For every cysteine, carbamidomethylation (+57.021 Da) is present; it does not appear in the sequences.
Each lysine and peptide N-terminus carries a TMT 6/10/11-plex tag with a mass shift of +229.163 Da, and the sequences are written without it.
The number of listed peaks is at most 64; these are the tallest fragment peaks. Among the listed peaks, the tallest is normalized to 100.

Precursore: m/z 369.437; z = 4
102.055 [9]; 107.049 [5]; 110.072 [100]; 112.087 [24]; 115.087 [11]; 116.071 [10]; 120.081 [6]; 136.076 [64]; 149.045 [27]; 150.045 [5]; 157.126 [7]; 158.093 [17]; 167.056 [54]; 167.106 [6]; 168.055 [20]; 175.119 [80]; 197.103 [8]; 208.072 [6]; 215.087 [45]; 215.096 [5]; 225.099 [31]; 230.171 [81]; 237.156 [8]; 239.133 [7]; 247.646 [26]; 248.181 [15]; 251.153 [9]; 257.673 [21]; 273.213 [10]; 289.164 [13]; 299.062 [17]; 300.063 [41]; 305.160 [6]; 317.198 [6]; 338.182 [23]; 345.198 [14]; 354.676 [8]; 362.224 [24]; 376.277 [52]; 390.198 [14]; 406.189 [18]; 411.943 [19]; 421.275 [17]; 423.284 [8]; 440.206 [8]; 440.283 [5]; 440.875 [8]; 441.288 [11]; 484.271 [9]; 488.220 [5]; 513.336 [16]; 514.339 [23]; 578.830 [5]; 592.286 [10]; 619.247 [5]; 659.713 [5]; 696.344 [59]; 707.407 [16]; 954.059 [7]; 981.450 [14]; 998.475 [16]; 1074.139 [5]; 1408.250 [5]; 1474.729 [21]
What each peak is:
  112.087 imm R-NH3
  136.076 imm Y
  158.093 y1-NH3
  175.119 y1
  230.171 intact tag
  239.133 y3-NH3^2
  247.646 y3^2
  251.153 b2^2
  305.160 y4^2
  338.182 y2
  345.198 b1
  390.198 b4^2
  406.189 y6^2
  484.271 b2-NH3
  592.286 y4-NH3
  696.344 y5
  981.450 b6
  1474.729 prec
Best candidate: DRYDSDRYR
Assignment confidence: 0.99
Chemical formula: C59[13C]4H96N19[15N]O21
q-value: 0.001
Protein match: Eukaryotic translation initiation factor 4B (EIF4B, P23588)
Protein positions: 226-234
Protein's organism: Homo sapiens
Residues whose order the peaks leave open: none

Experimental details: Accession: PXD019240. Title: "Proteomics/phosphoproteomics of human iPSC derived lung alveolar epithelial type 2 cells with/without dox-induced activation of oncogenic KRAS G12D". The sample was prepared from Homo sapiens. Conditions of this sample: strain: iPSC line with NKX2-1 GFP and SFTPC tdTomato reporters; material: iPSC-derived alveolar epithelial type 2 cells; genotype: doxycycline-inducible KRAS G12D in AAVS1; extract: whole proteome; tmt mix: doxycycline vs vehicle. Proteolysis was carried out with trypsin. The instrument in this experiment was Q Exactive HF-X. Fragment peaks have been charge-reduced to 1+ wherever their charge could be determined.